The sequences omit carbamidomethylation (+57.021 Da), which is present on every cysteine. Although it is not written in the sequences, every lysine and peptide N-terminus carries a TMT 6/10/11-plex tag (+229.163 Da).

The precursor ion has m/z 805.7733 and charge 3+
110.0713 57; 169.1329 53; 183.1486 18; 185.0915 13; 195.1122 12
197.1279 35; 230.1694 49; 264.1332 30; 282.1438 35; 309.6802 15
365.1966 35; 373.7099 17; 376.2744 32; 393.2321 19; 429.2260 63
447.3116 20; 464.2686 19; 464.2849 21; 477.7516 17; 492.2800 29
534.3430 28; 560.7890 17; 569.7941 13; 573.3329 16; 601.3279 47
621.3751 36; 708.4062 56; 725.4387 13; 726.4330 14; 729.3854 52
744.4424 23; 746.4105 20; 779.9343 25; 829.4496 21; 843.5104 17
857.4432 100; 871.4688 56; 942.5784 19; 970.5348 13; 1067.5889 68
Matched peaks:
- 376.27: y1
- 447.31: y2
- 534.34: y3
- 621.38: y4
- 708.41: y5
- 871.47: y6
- 970.53: y7
- 1067.59: y8
- 779.93: y13++
- 393.23: b1
- 464.27: b2
- 601.33: b3
- 729.39: b4
- 365.20: b4++
- 857.44: b5
- 429.23: b5++
- 477.75: b6++
- 569.79: b8++
- 560.79: b8-H2O++
- 573.33: a3
- 829.45: a5
- 169.13: internal-PV-CO
- 185.09: internal-PS
- 195.11: internal-PP
- 197.13: internal-PV
- 264.13: internal-PPS-H2O
- 282.14: internal-PPS
- 492.28: internal-PPSPL
- 110.07: immonium H
- 230.17: intact tag
What it could be:
* YAHQQPPSPLPVYSSSAK, 0.99
Theoretical neutral mass: 2414.3000 Da
Intensity explained: 86%
Backbone bonds with an ion: 15 of 17
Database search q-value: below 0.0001
Species: Mus musculus
Measured neutral mass: 2414.298 Da

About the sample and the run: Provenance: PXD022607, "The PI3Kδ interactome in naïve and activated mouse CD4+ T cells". The sample analysed here came from Mus musculus. Sample details: material: CD4+ T cell blasts; extract: streptavidin affinity purification; mixed: p110δ-AviTag vs control pull-down, unstimulated vs TCR-stimulated. The proteins had been digested by trypsin. Peptides were fragmented with HCD and the spectra were recorded on Q Exactive Plus.